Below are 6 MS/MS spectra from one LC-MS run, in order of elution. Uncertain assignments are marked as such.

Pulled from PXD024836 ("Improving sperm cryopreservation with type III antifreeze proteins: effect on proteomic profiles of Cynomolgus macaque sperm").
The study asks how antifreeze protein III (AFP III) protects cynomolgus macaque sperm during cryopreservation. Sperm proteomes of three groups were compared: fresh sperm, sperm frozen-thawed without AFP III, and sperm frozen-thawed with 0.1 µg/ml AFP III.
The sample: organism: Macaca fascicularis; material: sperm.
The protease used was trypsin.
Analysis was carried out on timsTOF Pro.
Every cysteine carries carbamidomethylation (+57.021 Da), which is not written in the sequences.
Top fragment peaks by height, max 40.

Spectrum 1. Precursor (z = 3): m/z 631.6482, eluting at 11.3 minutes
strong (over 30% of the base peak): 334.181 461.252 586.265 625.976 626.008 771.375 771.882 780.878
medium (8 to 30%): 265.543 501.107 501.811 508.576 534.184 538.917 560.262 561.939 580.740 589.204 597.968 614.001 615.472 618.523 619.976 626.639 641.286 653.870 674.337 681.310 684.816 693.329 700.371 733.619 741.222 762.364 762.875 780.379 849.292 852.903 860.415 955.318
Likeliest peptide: not identified

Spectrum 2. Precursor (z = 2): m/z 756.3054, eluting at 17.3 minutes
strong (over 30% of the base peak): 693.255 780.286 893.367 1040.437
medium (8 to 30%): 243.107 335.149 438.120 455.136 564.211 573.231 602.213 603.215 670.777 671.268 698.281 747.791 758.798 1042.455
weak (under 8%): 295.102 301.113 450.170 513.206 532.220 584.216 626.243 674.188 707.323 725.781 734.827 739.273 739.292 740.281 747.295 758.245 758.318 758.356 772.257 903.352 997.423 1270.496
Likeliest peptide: GNAN(deam)NFLSENDCR (fair, 70%); GNANN(deam)FLSENDCR (speculative, 25%)
Ion assignments under the best match:
335.149: y2
450.170: y3
564.211: y4
693.255: y5
780.286: y6
893.367: y7
1040.437: y8
670.777: y11++
243.107: b3
626.243: y10-H2O++
602.213: b6-NH3
747.295: precursor-H2O++
747.791: precursor-NH3++
301.113: internal NAN(deam)

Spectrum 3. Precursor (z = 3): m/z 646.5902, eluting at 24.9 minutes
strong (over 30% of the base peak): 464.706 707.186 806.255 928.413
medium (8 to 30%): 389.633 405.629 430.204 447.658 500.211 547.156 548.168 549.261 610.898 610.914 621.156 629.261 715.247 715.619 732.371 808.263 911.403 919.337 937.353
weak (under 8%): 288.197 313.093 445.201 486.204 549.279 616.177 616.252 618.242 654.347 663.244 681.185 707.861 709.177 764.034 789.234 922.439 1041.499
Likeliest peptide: CPECCVICSPGS(-h2o)YNPR (speculative, 20%); CPECCVICS(-h2o)PGSYNPR (speculative, 20%)
Ion assignments under the best match:
549.279: y4
430.204: y8++
547.156: b4
707.186: b5
806.255: b6
919.337: b7

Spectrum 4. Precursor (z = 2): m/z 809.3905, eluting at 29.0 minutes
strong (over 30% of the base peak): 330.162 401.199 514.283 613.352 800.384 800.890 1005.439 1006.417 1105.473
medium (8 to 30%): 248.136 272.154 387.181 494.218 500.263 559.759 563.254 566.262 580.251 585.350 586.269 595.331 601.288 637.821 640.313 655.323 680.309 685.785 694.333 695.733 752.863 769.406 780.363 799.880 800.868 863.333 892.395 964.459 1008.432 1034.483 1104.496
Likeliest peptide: IASELVNE(-h2o)TVSACSR (speculative, 35%)
Ion assignments:
580.251: y5
780.363: y7
1005.439: y9
1104.496: y10
752.863: y14++
272.154: b3
401.199: b4
514.283: b5
613.352: b6
494.218: y9-H2O++
595.331: b6-H2O
800.384: precursor-H2O++
800.890: precursor-NH3++
330.162: internal SEL

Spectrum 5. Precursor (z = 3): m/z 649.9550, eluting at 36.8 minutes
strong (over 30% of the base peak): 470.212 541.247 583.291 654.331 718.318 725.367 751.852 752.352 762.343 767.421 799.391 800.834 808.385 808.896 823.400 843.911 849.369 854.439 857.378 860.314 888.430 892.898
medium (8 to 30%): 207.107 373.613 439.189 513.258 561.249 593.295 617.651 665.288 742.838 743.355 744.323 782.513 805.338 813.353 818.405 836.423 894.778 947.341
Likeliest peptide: YALGFQHALSPSTS(ph)TCK (tentative, 45%); YALGFQHALSPS(ph)TSTCK (speculative, 15%); YALGFQHALSPST(ph)STCK (speculative, 15%); YALGFQHALSPSTST(ph)CK (speculative, 10%)
Ion assignments under the best match:
860.314: y7
947.341: y8
800.834: y14++
857.378: y15++
892.898: y16++
888.430: b8
593.295: b11++
665.288: y6-H3PO4
762.343: y7-H3PO4
849.369: y8-H3PO4
751.852: y14-H3PO4++
808.385: y15-H3PO4++
843.911: y16-H3PO4++
799.391: b7-H2O
207.107: a2
470.212: internal GFQH
752.352: y14-H3PO4++ M+1

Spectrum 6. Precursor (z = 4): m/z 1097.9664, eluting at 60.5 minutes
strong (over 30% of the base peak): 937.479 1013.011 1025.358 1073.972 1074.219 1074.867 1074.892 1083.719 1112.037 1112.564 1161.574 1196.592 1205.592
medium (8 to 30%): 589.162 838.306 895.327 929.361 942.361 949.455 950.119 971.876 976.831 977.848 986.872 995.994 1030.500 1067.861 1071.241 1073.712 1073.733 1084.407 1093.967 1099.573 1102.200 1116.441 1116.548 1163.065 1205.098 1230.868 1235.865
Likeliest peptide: VGDTEGEYHTAS(ph)SENCYSVYADQVNIDYLMNRPQNLR (speculative, 15%); VGDTEGEYHTASS(ph)ENCYSVYADQVNIDYLMNRPQNLR (speculative, 15%); VGDT(ph)EGEYHTASSENCYSVYADQVNIDYLMNRPQNLR (speculative, 10%); VGDTEGEYHT(ph)ASSENCYSVYADQVNIDYLMNRPQNLR (speculative, 5%)
Ion assignments under the best match:
937.479: y15++
1030.500: y17++
1112.037: y18++
1161.574: y19++
1205.098: y20++
949.455: y23+++
1196.592: y20-NH3++
1025.358: b18-H2O++
1074.892: b19-H2O++
1116.441: b20-H3PO4++